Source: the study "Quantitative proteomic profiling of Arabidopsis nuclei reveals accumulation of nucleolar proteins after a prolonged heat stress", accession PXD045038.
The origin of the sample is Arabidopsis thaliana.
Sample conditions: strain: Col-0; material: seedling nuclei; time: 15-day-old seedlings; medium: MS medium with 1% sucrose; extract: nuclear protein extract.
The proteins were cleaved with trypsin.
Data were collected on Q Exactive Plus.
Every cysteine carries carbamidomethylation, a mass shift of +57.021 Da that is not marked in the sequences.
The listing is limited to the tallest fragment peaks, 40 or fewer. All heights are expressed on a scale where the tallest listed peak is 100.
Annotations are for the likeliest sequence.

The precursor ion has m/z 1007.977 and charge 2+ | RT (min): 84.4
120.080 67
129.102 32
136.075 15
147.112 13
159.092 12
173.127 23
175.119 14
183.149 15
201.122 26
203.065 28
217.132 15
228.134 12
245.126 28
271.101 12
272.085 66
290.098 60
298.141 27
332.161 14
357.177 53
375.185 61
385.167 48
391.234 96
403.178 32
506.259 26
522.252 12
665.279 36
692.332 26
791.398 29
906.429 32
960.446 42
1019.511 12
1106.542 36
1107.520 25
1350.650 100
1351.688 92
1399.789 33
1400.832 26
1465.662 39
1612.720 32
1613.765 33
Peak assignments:
y1 +K	147.112
y3 +PF	391.234
y4 +D	506.259
y5 +W	692.332
y6 +V	791.398
y7 +D	906.429
y8 +L	1019.511
y9 +S	1106.542
y11 +PF	1350.650
y12 +D	1465.662
b2 +SN(deam)	203.065
b3 +S	290.098
b4 +I	403.178
b6 +FD	665.279
y1-H2O	129.102
b3-H2O	272.085
b4-H2O	385.167
a4	375.185
SI-CO internal	173.127
SI internal	201.122
PF-CO internal	217.132
PF internal	245.126
PFS internal	332.161
imm. F	120.080
imm. W	159.092
Proposed peptides:
#1 SN(deam)SIFDPFSLDVWDPFK [98%]
Mods: deamidation on N2 | Formula: C96H131N19O29 | Calculated mass: 2013.9360 Da | Share of listed intensity explained: 68% | Bond coverage: 13 of 16 | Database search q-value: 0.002 | Species: Arabidopsis thaliana